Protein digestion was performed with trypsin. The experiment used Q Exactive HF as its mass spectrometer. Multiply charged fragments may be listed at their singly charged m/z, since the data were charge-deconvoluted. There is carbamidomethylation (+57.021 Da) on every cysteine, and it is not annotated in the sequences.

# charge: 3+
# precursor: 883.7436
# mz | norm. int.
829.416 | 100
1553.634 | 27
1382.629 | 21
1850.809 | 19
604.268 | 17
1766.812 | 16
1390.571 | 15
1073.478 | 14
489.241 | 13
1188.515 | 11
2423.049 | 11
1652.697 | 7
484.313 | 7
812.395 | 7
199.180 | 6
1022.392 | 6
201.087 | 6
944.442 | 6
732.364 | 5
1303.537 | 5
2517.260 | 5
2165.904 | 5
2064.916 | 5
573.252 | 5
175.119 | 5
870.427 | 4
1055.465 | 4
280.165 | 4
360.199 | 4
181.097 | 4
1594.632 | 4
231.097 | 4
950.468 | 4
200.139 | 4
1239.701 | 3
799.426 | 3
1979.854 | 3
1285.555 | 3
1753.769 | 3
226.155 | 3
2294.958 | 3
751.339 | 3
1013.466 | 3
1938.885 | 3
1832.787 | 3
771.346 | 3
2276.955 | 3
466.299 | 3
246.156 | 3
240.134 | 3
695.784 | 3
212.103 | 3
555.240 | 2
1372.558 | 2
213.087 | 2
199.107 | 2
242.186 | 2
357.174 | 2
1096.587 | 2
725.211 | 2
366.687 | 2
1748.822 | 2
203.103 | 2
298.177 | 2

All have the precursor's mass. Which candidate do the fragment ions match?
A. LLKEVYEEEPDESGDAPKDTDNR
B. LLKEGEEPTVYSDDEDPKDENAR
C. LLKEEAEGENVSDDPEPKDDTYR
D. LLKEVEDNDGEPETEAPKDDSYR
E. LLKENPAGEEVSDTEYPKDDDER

(B)
The b and y ions that match come to 5 for A, 24 for B, 5 for C, 5 for D and 5 for E.

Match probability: 0.99
Ions assigned: 175.119 [y1], 246.156 [y2], 360.199 [y3], 489.241 [y4], 604.268 [y5], 732.364 [y6], 366.687 [y6(2+)], 829.416 [y7], 944.442 [y8], 1073.478 [y9], 1188.515 [y10], 1303.537 [y11], 1390.571 [y12], 695.784 [y12(2+)], 1553.634 [y13], 1652.697 [y14], 1850.809 [y16], 1979.854 [y17], 2165.904 [y19], 2294.958 [y20], 2423.049 [y21], 484.313 [b4], 799.426 [b7], 1096.587 [b10], 812.395 [y7-NH3], 1055.465 [y9-H2O], 1372.558 [y12-H2O], 1832.787 [y16-H2O], 2276.955 [y20-H2O], 466.299 [b4-H2O], 199.180 [a2], 181.097 [int PT-H2O], 199.107 [int PT], 213.087 [int DP], 226.155 [int PK], 242.186 [int LK], 280.165 [int PTV-H2O], 298.177 [int PTV]